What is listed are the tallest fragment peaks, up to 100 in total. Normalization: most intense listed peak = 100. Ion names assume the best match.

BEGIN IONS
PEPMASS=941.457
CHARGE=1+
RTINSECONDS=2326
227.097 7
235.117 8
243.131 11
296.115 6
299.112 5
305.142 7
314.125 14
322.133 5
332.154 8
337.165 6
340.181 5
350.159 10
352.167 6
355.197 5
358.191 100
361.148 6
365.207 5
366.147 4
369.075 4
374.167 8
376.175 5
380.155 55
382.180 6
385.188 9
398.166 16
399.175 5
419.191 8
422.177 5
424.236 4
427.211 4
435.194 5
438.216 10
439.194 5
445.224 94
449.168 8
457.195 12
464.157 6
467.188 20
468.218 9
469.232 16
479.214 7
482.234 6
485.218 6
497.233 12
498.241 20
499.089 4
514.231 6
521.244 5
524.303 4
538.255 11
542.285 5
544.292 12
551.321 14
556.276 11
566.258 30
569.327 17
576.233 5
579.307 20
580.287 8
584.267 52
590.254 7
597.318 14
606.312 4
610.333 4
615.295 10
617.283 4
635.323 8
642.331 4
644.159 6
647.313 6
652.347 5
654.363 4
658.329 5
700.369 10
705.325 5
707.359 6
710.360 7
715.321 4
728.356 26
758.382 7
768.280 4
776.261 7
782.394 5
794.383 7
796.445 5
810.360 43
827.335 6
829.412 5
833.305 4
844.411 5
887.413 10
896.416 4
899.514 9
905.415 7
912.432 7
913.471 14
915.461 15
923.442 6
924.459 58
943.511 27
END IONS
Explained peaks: y3 = 358.19; y4 = 445.22; b5 = 584.27; b7 = 810.36; b5-H2O = 566.26; a4 = 469.23; b3 = 398.17; b4 = 497.23; y5 = 544.29; y2-H2O = 243.13; a5 = 556.28; y7 = 794.38; precursor-H2O = 923.44; y6 = 707.36; y3-H2O = 340.18; b3 13C = 399.18; y4-H2O = 427.21
Rank 1: FSYVSPEL (confidence 99%)
Modifications: none; Monoisotopic mass: 940.4542 Da; Share of listed intensity explained: 36%; Bonds covered: 6 of 7; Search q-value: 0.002; Source protein: Protein kinase C eta type (PRKCH, P24723); Position in protein: 674-681

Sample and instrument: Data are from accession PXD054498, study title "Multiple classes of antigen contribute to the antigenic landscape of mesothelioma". Origin (species): Homo sapiens. Recorded for this sample: material: pleural effusion cells; clinical group: epithelioid malignant pleural mesothelioma; extract: HLA class I peptides (W6/32 immunoprecipitation). Sample preparation did not include digestion with a protease. The instrument in this experiment was Bruker Daltonics timsTOF series.